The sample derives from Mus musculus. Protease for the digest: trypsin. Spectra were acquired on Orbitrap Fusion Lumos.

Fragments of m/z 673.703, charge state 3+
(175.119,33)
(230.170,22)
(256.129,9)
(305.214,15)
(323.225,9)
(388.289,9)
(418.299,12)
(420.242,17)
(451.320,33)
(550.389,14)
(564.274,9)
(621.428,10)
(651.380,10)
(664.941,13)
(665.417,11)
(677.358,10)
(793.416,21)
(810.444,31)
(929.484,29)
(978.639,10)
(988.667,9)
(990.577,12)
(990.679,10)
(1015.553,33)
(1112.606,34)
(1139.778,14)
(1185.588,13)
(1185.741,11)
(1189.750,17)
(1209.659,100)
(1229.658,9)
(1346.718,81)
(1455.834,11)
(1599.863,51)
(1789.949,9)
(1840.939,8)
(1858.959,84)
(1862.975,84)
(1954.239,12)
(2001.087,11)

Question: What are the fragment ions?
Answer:
175.12: y1
564.27: y5
677.36: y6
1015.55: y9
1112.61: y10
1209.66: y11
1599.86: y14
420.24: b1
810.44: b4
1229.66: b8
1455.83: b10
793.42: b4-NH3
305.21: intact tag

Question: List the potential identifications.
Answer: [TMTpro]-DFSRPPPQLLSTSNR 99%

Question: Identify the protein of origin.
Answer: LIM domain only 7 (Lmo7, A0AAQ4VMW3), residues 1579 to 1593.